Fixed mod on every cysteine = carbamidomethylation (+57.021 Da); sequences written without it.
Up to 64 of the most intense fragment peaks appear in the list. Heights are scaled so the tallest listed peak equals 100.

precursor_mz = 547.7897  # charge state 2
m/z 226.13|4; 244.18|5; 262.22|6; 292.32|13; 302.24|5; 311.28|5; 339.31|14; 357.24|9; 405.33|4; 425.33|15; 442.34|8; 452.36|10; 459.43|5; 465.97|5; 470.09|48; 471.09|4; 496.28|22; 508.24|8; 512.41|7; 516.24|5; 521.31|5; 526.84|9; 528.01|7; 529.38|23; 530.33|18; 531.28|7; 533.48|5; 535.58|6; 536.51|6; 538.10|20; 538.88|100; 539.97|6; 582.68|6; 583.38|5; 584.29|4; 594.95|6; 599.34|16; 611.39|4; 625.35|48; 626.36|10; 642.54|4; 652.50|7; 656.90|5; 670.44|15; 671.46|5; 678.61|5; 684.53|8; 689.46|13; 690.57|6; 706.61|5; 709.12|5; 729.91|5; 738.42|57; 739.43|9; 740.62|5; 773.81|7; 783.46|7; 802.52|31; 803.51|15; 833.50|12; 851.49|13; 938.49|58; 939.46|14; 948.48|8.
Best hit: GVSLLEAYDK
Assignment confidence: firm, 99%
Modified residues: none
Calculated mass: 1093.5655 Da
Precursor error: -0.6 ppm
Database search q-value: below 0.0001
Stretches of unproven order: G1-V2
Explained peaks: 226.13 [b3-H2O], 262.22 [y2], 339.31 [b4-H2O], 357.24 [b4], 425.33 [y3], 442.34 [a5], 452.36 [b5-H2O], 470.09 [y8²⁺], 496.28 [y4], 538.88 [parent-H2O²⁺], 599.34 [b6], 625.35 [y5], 626.36 [y5 13C], 652.50 [b7-H2O], 670.44 [b7], 671.46 [b7 13C], 738.42 [y6], 739.43 [y6 13C], 833.50 [b8], 851.49 [y7], 938.49 [y8], 939.46 [y8 13C], 948.48 [b9]

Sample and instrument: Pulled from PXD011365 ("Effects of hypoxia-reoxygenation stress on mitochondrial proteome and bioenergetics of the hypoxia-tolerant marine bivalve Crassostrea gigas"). The sample under study is from Magallana gigas. Sample details: material: gill mitochondria; extract: phosphoprotein-enriched mitochondrial proteins. The enzyme used for digestion was trypsin. Fragmentation = CID. Fragments were measured at unit resolution, so match them within 0.5 m/z.